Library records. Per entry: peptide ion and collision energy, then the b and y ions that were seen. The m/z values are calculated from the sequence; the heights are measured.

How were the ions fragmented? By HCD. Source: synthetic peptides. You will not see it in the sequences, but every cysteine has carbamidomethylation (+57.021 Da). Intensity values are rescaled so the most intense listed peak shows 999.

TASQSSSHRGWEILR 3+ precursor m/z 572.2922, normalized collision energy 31
* 173.092 : 230 b2
* 175.119 : 60 y1
* 260.124 : 20 b3
* 401.287 : 20 y3
* 465.269 : 20 y7++
* 533.799 : 30 y8++
* 577.315 : 50 y9++
* 620.831 : 140 y10++
* 664.347 : 440 y11++
* 728.376 : 230 y12++
* 771.892 : 999 y13++
* 807.411 : 100 y14++

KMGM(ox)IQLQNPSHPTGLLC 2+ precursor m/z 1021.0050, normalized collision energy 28
* 179.048 : 180 y1
* 260.143 : 40 b2
* 292.133 : 140 y2
* 462.238 : 40 y4
* 563.286 : 40 y5
* 577.284 : 110 b5
* 660.339 : 999 y6
* 691.339 : 130 b12++
* 705.342 : 120 b6
* 790.390 : 150 b14++
* 797.397 : 120 y7
* 818.426 : 130 b7
* 818.900 : 180 b15++
* 875.442 : 569 b16++
* 931.984 : 529 b17++
* 946.485 : 150 b8
* 981.482 : 509 y9
* 1060.528 : 250 b9
* 1095.525 : 250 y10
* 1223.584 : 120 y11
* 1244.613 : 100 b11
* 1336.668 : 150 y12
* 1381.672 : 400 b12
* 1464.726 : 110 y13
* 1577.810 : 60 y14

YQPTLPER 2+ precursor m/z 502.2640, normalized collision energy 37
* 175.119 : 130 y1
* 292.129 : 110 b2
* 356.703 : 50 y6++
* 401.214 : 170 y3
* 514.298 : 90 y4
* 615.346 : 160 y5
* 712.399 : 999 y6

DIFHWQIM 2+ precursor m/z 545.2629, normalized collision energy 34
* 150.058 : 999 y1
* 229.118 : 220 b2
* 263.142 : 270 y2
* 376.187 : 10 b3
* 414.195 : 50 b6++
* 513.246 : 440 b4
* 577.280 : 10 y4
* 699.325 : 360 b5
* 827.383 : 929 b6
* 861.408 : 40 y6
* 940.468 : 140 b7

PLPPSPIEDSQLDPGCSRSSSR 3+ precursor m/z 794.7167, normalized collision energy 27
* 211.144 : 106 b2
* 497.230 : 999 y9++
* 718.831 : 64 y13++
* 945.934 : 85 y17++
* 989.450 : 43 y18++
* 993.453 : 128 y9
* 1037.977 : 191 y19++
* 1086.503 : 213 y20++